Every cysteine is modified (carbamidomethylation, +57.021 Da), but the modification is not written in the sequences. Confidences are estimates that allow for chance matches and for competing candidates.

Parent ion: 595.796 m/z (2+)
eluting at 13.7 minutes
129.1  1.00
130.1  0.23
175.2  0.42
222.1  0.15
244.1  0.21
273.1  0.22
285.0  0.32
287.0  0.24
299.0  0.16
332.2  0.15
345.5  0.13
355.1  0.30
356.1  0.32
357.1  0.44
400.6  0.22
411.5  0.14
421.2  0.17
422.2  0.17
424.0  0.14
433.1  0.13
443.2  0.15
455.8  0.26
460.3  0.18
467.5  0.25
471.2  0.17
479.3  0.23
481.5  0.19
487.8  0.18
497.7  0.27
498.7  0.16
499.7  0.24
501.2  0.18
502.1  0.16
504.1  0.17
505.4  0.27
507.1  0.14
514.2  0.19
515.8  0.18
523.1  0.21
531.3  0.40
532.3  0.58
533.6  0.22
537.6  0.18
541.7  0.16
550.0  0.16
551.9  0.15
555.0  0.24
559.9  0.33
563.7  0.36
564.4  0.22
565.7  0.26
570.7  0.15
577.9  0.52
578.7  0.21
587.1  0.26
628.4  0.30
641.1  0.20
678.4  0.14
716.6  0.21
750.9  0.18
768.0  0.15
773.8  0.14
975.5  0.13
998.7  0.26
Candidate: KSEM[Oxidation]APAQGQK (very strong)
Modified residues: oxidation on M4 | Calculated monoisotopic mass: 1189.5761 Da | Matched intensity: 18% | Cleavages seen: 6 of 10 | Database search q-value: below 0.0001 | Source protein: Ribosome-binding protein 1 (Rrbp1, Q99PL5) | Protein's organism: Mus musculus | Precursor neutral mass: 1189.577 Da | Stretches of unproven order: K1-S2, M4-A5, G9-K11
Peaks accounted for:
y1-H2O: 129.1
y3: 332.2
y8²⁺: 424.0
y4-NH3: 443.2
y4: 460.3
y5: 531.3
parent-H2O²⁺: 587.1
y6: 628.4
y9: 975.5

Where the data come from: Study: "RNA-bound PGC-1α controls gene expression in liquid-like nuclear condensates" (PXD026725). Derived from Mus musculus. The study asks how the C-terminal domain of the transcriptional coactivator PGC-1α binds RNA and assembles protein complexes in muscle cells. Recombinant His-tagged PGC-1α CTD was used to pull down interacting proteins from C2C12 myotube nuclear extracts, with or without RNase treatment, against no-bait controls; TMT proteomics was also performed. The protease here was trypsin. Fragment tolerance: 0.5 m/z.